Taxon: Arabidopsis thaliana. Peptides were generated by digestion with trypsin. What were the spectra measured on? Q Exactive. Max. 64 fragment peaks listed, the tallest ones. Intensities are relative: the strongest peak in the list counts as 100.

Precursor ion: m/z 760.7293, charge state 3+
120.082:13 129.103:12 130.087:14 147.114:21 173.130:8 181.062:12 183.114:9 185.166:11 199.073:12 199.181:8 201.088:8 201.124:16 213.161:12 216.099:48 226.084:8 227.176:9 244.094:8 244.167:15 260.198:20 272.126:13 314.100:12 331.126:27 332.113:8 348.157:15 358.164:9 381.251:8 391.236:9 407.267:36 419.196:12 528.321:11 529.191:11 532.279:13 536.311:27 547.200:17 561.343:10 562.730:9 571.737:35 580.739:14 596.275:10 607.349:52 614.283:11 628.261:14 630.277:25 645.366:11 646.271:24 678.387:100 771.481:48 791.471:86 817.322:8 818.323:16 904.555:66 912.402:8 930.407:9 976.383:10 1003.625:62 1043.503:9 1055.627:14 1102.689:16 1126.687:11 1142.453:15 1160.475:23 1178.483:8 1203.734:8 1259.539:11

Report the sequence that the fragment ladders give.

Precursor: m/z 760.7293; charge: 3+; neutral mass: 2279.166 Da.

y fragments, read from the C-terminus, starting with one water and one proton (19.018):
y1 147.114: +128.096 = K
y2 260.198: +113.084 = L/I
y3 407.267: +147.069 = F
y4 536.311: +129.044 = E
y5 607.349: +71.038 = A
y6 678.387: +71.038 = A
y7 791.471: +113.084 = L/I
y8 904.555: +113.084 = L/I
y9 1003.625: +99.070 = V
y10 1102.689: +99.064 = V
y11 1203.734: +101.045 = T
From the final y ion to the full peptide (MH+): 1076.44 = a stretch that the mass alone does not identify

b ladder (N-terminus first), start = proton (1.007):
b2 216.099: +215.092 = maybe N + T, or Q + S; order not shown
b3 331.126: +115.027 = D
b5 547.200: +216.074 = maybe D + T, or E + S; order not shown
b6 646.271: +99.071 = V
b8 818.323: +172.052 = maybe D + G; order not shown
b10 976.383: +158.060 = maybe A + S, or G + T; order not shown
b12 1178.483: +202.100 = a gap consistent with T + T

Across the two ladders, b 976.383 to the complement of y 1203.734: 101.06 = T

Together the steps give [gap 215.092]D[gap 216.074]V[gap 172.052][gap 158.060]TTVVLLAAEFLK, with each open stretch written as its mass. Any L could be I.

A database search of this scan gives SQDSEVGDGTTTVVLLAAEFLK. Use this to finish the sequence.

The gap of 215.092 is SQ, calculated 215.091.
The gap of 216.074 is SE, calculated 216.075.
The gap of 172.052 is GD, calculated 172.048.
The gap of 158.060 is GT, calculated 158.069.
Peptide mass: 2279.153 Da (calculated).

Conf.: 0.99
Peak identities: 678.39 (y6), 791.47 (y7), 904.56 (y8), 1003.63 (y9), 607.35 (y5), 216.10 (b2), 407.27 (y3), 331.13 (b3), 536.31 (y4), 646.27 (b6), 1160.48 (b12-H2O), 147.11 (y1), 260.20 (y2), 547.20 (b5), 201.12 (internal TV), 818.32 (b8), 1102.69 (y10), 348.16 (internal AEF), 130.09 (y1-NH3), 628.26 (b6-H2O), 272.13 (internal VGD), 120.08 (imm(F)), 213.16 (internal VL), 314.10 (b3-NH3), 199.07 (b2-NH3), 419.20 (internal AAEF), 129.10 (y1-H2O), 529.19 (b5-H2O), 1259.54 (b13-H2O), 185.17 (internal VL-CO), 976.38 (b10), 183.11 (internal TV-H2O), 227.18 (internal LL), 1203.73 (y11), 1178.48 (b12), 199.18 (internal LL-CO), 201.09 (internal AE), 244.09 (internal QD), 173.13 (internal TV-CO), 332.11 (internal DSE)